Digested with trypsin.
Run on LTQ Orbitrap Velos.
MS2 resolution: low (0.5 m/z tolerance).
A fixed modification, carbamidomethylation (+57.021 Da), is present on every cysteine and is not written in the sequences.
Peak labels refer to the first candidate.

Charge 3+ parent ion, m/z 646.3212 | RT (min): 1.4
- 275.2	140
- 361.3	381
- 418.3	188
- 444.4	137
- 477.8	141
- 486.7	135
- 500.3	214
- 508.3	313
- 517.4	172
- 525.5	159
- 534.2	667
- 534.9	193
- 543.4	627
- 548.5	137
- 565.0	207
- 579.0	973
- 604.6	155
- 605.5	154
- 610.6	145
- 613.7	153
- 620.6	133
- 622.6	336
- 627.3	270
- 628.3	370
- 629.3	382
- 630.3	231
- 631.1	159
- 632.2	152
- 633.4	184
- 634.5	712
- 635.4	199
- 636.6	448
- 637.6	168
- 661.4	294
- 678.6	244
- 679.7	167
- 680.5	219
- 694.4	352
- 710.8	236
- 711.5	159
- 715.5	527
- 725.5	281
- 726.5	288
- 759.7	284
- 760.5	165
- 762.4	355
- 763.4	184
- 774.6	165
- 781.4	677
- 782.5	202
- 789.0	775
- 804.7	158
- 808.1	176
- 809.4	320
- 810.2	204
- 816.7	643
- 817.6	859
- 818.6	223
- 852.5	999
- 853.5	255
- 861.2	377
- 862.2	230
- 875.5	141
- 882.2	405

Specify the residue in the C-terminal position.
Arginine (R).

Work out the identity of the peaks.
361.3 y2+ +WR; 508.3 y3+ +F; 694.4 y5+ +DA; 781.4 y6+ +S; 852.5 y7+ +A; 710.8 y13++; 517.4 b5+; 486.7 b10++; 543.4 b11++ +I; 579.0 b12++ +A; 622.6 b13++ +S; 715.5 b15++ +DA; 789.0 b16++ +F; 882.2 b17++ +W; 500.3 b5-NH3+; 534.2 y9++ or b11-H2O++; 782.5 y6+ 13C

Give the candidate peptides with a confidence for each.
QIAGFPGAETIASDAFWR
Posterior probability: 0.99

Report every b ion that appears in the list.
b5, b10, b11, b12, b13, b15, b16 and b17.

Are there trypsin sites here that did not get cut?
No site was missed.